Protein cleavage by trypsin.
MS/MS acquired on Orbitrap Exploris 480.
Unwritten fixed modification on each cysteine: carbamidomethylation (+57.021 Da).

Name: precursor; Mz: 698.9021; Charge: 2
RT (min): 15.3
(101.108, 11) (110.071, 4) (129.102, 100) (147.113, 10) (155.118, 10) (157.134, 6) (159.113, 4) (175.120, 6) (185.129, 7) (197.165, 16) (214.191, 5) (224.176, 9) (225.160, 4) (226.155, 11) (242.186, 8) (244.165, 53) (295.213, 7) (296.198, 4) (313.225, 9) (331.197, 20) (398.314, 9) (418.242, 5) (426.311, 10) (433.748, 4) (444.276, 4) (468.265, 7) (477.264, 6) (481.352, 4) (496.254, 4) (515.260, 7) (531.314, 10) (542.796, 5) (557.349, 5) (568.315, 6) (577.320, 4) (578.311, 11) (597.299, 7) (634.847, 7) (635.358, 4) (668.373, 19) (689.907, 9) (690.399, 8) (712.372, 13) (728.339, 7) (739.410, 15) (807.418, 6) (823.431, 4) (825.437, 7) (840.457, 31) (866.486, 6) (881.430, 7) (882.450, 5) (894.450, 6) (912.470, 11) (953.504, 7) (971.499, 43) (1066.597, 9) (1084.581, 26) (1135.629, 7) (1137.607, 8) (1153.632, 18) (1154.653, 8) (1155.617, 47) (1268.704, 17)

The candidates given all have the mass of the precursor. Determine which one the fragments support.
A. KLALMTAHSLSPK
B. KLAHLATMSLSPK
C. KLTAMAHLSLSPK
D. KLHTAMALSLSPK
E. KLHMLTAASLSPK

Selected: A, KLALMTAHSLSPK.

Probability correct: 0.99
Ions assigned: 101.108 a1, 110.071 immonium H, 129.102 y1-H2O, 147.113 y1, 157.134 int. LA-CO, 185.129 int. LA, 214.191 a2, 224.176 b2-H2O, 225.160 b2-NH3, 226.155 y2-H2O, 242.186 b2, 244.165 y2, 295.213 b3-H2O, 296.198 b3-NH3, 313.225 b3, 331.197 y3, 398.314 a4, 426.311 b4, 433.748 b8++, 444.276 y4, 468.265 b9-H2O++, 477.264 b9++, 531.314 y5, 542.796 y10++, 557.349 b5, 568.315 b11-H2O++, 577.320 b11++, 578.311 y11++, 634.847 y12++, 668.373 y6, 689.907 p-H2O++, 690.399 p-NH3++, 739.410 y7, 823.431 y8-NH3, 840.457 y8, 866.486 b8, 971.499 y9, 1066.597 b10, 1084.581 y10, 1135.629 b11-H2O, 1137.607 y11-H2O, 1153.632 b11, 1155.617 y11, 1268.704 y12